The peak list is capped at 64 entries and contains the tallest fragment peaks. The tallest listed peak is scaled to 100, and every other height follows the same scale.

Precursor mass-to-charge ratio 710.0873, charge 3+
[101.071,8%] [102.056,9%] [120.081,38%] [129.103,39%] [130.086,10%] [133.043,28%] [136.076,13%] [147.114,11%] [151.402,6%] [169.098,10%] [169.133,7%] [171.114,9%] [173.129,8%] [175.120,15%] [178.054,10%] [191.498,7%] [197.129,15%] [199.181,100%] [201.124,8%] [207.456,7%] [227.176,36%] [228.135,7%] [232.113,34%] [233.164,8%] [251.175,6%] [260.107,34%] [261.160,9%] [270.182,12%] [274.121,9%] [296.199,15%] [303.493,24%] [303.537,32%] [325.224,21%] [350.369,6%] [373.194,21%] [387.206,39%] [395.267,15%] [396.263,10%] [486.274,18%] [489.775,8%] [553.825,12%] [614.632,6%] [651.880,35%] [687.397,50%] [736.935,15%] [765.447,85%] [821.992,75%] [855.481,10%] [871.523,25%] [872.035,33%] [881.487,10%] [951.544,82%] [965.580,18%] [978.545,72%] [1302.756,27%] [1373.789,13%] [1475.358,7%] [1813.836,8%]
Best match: LIC[Carbamidomethyl]VIGVAPVKPAEFVIFR - 0.99
Mods: carbamidomethylation on C3
Elemental formula: C102H166N24O23S
Calculated monoisotopic mass: 2127.2278 Da
Error: +5.7 ppm
Bonds covered: 11 of 18
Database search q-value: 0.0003
From protein: Phage tail sheath subtilisin-like domain-containing protein (KB449_11860, A0ABT6TG29)
Neutral mass: 2127.240 Da
Order not shown by the fragments: P9-V10, A13-F18
Peak identities: 175.12 is y1, 881.49 is y7, 978.55 is y8, 489.78 is y8^2+, 553.83 is y9^2+, 1302.76 is y11, 651.88 is y11^2+, 1373.79 is y12, 687.40 is y12^2+, 736.94 is y13^2+, 765.45 is y14^2+, 821.99 is y15^2+, 871.52 is y16^2+, 951.54 is y17^2+, 227.18 is b2, 387.21 is b3, 486.27 is b4, 199.18 is a2, 169.10 is internal-AP, 169.13 is internal-PV-28, 171.11 is internal-IG, 197.13 is internal-PV, 228.14 is internal-GVA, 232.11 is internal-C[Carbamidomethyl]V-28, 233.16 is internal-IF-28, 260.11 is internal-C[Carbamidomethyl]V, 261.16 is internal-IF, 270.18 is internal-VIG, 274.12 is internal-IC[Carbamidomethyl], 325.22 is internal-PVK, 373.19 is internal-IC[Carbamidomethyl]V, 396.26 is internal-APVK, 102.06 is imm E, 120.08 is imm F, 133.04 is imm C(cam)

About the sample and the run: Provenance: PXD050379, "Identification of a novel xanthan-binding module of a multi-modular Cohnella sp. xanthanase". Sampled organism(s): Cohnella sp. Recorded for this sample: strain: 56 VKM B-36720; genome: JAZDQE000000000; material: culture supernatant (secretome); extract: in-gel tryptic digest. The protease here was trypsin. Mass spectrometer: Q Exactive HF. Fragmentation method: HCD.